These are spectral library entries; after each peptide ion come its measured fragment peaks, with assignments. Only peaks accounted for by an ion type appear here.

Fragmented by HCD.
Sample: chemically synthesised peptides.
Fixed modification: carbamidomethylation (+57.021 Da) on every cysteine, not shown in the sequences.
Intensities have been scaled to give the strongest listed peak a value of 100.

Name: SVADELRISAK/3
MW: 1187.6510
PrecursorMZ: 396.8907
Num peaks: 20
129.102 3 y1-H2O
130.086 2 y1-NH3
147.113 4 y1
159.077 1 int(SA)
159.113 45 a2
187.071 2 int(AD)
187.108 9 b2
218.150 1 y2
305.182 1 y3
316.114 1 int(ADE)
344.229 2 y6²⁺
399.745 1 y7-H2O²⁺
408.750 8 y7²⁺
466.264 8 y8²⁺
492.777 2 y9-H2O²⁺
501.782 100 y9²⁺
551.317 4 y10²⁺
574.367 1 y5
687.451 2 y6
816.494 1 y7
Est. probability: 99%